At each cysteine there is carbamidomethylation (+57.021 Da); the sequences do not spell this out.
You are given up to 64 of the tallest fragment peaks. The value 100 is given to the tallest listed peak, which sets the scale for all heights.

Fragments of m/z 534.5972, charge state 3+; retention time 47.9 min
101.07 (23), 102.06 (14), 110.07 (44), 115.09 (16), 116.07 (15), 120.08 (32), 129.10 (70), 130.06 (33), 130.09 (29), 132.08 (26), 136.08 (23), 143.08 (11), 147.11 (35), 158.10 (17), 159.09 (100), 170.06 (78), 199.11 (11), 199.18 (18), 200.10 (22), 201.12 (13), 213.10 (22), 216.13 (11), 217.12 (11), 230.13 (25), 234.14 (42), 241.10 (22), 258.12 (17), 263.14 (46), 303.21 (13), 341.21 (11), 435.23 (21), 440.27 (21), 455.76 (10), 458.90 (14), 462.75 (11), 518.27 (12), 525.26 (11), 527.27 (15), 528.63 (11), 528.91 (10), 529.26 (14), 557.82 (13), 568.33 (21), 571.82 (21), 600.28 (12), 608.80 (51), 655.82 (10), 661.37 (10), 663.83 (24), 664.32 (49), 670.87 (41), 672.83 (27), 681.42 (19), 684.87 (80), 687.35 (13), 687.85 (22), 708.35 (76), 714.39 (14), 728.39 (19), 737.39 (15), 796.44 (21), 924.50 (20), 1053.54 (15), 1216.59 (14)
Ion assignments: {"y1 +K": 147.11, "y2 +R": 303.21, "y3 +H": 440.27, "y4 +Q": 568.33, "y5 +L": 681.42, "y5^2+": 341.21, "y6 +D": 796.44, "y7 +Q": 924.50, "y7^2+": 462.75, "y8 +E": 1053.54, "y8^2+": 527.27, "y9 +Y": 1216.59, "y9^2+": 608.80, "y10^2+ +Q": 672.83, "y11^2+ +A": 708.35, "b2 +WA": 258.12, "y1-H2O": 129.10, "y1-NH3": 130.09, "y8-H2O^2+": 518.27, "y9-NH3^2+": 600.28, "y10-H2O^2+": 663.83, "y10-NH3^2+": 664.32, "a2": 230.13, "precursor-NH3^3+": 528.91, "int(AQ)": 200.10, "imm. Q": 101.07, "imm. E": 102.06, "imm. H": 110.07, "imm. Y": 136.08, "imm. W": 159.09}
Potential peptides:
  WAQYEQDLQHRK: very strong, 99%
Formula: C71H104N22O21
Calculated monoisotopic mass: 1600.7746 Da
Intensity explained: 52%
From protein: Protein phosphatase 1 regulatory inhibitor subunit 16B (PPP1R16B, Q96T49)
Protein positions: 37-48
Precursor neutral mass: 1600.770 Da
Order not fixed by the main ion series: none

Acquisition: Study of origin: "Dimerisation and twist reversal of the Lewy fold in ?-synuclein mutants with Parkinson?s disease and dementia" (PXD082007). The sample material stems from Homo sapiens. Sample details: material: brain; extract: sarkosyl-insoluble fraction; method: label-free LC-MS/MS, Q Exactive Plus. Digested with trypsin. The peptide ions were fragmented by HCD.